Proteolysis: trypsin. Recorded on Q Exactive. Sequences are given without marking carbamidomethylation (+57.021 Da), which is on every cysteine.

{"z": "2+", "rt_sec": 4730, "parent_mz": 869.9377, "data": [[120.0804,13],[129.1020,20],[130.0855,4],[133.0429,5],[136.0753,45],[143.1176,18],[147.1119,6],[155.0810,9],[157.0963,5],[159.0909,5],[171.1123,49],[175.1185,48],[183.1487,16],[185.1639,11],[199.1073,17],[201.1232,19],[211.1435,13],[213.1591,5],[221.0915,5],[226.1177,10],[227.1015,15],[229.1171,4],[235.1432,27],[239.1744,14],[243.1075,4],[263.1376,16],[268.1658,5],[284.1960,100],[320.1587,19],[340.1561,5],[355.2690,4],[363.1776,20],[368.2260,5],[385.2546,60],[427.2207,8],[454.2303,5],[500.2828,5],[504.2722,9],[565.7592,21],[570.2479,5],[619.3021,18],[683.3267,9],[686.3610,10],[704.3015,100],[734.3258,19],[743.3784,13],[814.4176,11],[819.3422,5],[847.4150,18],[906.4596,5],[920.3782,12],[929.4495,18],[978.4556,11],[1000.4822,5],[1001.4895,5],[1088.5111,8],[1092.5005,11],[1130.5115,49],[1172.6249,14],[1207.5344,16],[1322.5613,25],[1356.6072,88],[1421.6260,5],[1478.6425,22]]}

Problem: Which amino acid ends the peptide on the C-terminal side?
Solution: R = arginine.

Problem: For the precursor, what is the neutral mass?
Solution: Using (m/z − 1.00728) × 2, the mass is 1737.861 Da.

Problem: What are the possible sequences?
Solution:
1. GILVPEPLTDPEDMGR	0.99

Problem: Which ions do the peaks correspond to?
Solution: 143.1176 = a2 | 171.1123 = b2 | 175.1185 = y1 | 183.1487 = internal-PL-CO | 185.1639 = internal-LV-CO | 199.1073 = internal-PE-CO | 211.1435 = internal-PL | 213.1591 = internal-LV | 227.1015 = internal-PE | 284.1960 = b3 | 363.1776 = y3 | 427.2207 = internal-PLTD | 565.7592 = y10++ | 704.3015 = y6 | 920.3782 = y8 | 1130.5115 = y10 | 1356.6072 = y12

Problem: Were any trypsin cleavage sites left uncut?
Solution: No, none.

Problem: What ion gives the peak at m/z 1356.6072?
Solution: Peak m/z 1356.6072 -> y12: the last 12 residues (PEPLTDPEDMGR), charge 1+.

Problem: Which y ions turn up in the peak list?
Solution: y1, y3, y6, y8, y10 and y12.